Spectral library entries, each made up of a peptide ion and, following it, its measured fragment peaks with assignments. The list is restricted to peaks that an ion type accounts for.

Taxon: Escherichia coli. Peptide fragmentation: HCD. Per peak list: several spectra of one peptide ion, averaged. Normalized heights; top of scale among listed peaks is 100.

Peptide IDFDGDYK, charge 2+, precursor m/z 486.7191
120.081 73 immonium F
129.103 100 y1-H2O
130.087 41 y1-NH3
136.076 42 immonium Y
147.113 67 y1
201.124 72 a2
229.118 59 b2
288.083 13 DGD internal
292.166 10 y2-H2O
310.177 100 y2
482.225 47 y4
597.251 35 y5
744.320 85 y6
841.335 9 y7-H2O
859.347 99 y7
P(correct): 99%

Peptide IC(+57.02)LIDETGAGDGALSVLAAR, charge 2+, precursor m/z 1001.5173
175.119 18 y1
246.126 18 a2
246.156 11 y2
274.122 100 b2
317.193 15 y3
346.124 5 DET internal
387.206 82 b3
430.277 21 y4
502.232 13 C(+57.02)LID internal
529.344 7 y5
615.311 5 b5
616.383 18 y6
729.464 12 y7
857.521 52 y9
972.553 12 y10
1029.569 58 y11
1100.605 21 y12
1157.627 68 y13
1258.676 43 y14
1369.702 7 y15-H2O
1387.721 21 y15
1484.730 6 y16-H2O
1502.745 41 y16
1615.835 14 y17
1728.898 6 y18
P(correct): 99%